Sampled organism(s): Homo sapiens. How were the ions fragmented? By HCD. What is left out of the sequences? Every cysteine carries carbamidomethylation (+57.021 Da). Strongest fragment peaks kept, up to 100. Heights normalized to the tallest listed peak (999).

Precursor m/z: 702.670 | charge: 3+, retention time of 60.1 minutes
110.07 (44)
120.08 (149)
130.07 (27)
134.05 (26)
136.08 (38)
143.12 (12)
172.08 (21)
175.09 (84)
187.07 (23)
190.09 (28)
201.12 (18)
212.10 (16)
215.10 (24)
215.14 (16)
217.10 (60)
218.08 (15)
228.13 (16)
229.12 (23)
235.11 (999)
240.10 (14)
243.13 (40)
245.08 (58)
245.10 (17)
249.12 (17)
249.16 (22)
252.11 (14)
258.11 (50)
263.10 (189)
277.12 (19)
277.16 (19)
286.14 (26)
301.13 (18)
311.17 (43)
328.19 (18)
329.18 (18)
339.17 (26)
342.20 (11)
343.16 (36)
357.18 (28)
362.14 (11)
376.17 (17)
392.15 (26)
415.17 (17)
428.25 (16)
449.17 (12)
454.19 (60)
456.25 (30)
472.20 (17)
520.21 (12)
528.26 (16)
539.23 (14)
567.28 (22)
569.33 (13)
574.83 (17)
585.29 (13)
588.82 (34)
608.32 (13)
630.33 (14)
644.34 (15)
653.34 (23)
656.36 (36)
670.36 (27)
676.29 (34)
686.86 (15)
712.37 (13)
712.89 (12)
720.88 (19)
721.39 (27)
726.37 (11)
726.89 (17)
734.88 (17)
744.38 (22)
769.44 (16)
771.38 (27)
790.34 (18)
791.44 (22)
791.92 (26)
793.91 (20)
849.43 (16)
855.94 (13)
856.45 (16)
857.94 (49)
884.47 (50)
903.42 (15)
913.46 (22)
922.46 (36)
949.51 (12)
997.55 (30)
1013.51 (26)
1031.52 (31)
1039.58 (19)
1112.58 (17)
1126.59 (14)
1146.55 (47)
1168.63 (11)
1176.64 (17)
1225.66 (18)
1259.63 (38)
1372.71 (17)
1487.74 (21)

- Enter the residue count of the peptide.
  A total of 18 residues.

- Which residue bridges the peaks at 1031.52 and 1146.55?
  They sit 115.03 apart, and that matches aspartate (D) (residue mass 115.03).

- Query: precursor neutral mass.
  Result 2104.988 Da; calc: (m/z − 1.00728) × 3.

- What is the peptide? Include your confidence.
  DFEGAVDLLDKLNHYLED [0.90]

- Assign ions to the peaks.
  110.07 immonium H, 120.08 immonium F, 134.05 y1, 136.08 immonium Y, 187.07 int EG, 201.12 int DL-CO, 215.10 int VD, 215.14 int LE-CO, 228.13 int LN, 229.12 int DL, 235.11 a2, 240.10 int EGA-H2O, 243.13 int LE, 245.08 y2-H2O, 249.12 int FE-CO, 249.16 int YL-CO, 252.11 int NH, 258.11 int EGA, 263.10 b2, 277.12 int FE, 277.16 int YL, 286.14 int AVD, 301.13 int HY, 328.19 int VDL, 342.20 int DLL, 343.16 int GAVD, 357.18 int EGAV, 376.17 y3, 392.15 b3, 415.17 int NHY, 449.17 b4, 520.21 b5, 528.26 int LNHY, 676.29 y5, 686.86 y11 2+, 744.38 y12 2+, 790.34 y6, 793.91 y13 2+, 849.43 y15-NH3 2+, 857.94 y15 2+, 903.42 y7, 913.46 b16-H2O 2+, 922.46 b16 2+, 1013.51 y8-H2O, 1031.52 y8, 1146.55 y9, 1259.63 y10, 1372.71 y11, 1487.74 y12

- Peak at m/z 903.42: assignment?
  The annotation at m/z 903.42 is y7, which stands for the last 7 residues (LNHYLED), charge 1+.

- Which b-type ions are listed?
  b2, b3, b4, b5 and b16.

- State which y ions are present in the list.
  y1, y3, y5, y6, y7, y8, y9, y10, y11, y12, y13 and y15.

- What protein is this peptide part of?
  Exocyst complex component 8 (EXOC8, Q8IYI6), residues 352 to 369.